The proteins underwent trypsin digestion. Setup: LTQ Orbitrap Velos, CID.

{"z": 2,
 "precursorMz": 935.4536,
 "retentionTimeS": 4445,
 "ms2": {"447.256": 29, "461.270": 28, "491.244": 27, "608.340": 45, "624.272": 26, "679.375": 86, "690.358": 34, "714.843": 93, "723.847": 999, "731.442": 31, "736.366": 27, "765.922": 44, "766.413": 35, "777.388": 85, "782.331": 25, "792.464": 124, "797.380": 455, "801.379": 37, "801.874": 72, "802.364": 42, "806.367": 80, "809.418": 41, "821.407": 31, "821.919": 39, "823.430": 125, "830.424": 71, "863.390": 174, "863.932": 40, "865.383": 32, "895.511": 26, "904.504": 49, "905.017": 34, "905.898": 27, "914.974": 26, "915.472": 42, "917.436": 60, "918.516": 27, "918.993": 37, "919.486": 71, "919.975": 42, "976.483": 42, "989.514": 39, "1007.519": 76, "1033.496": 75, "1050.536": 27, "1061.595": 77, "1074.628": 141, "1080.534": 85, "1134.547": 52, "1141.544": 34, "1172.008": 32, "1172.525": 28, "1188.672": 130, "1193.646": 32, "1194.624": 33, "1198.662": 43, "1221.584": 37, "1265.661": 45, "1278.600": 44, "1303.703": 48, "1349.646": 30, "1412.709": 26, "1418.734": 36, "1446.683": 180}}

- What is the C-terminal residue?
  Lysine, i.e. K.

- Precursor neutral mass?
  Subtract 1.00728 from the m/z and multiply the result by 2: 1868.893 Da.

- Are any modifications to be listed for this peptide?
  Negative.

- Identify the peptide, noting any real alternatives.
  YLFPGGTTGLGPSMASGEK
Reliability: secure, 99%
Also possible: none found

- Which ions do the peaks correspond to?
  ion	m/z
y5+	491.24
y16-H2O++	714.84
y16++	723.85
b7+	736.37
y17++	797.38
y8+	806.37
y9+	863.39
y10+	976.48
b10-H2O+	989.51
b10+	1007.52
y11+	1033.50
y12+	1134.55
y15+	1349.65
y16+	1446.68

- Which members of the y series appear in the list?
  y5, y8, y9, y10, y11, y12, y15, y16 and y17.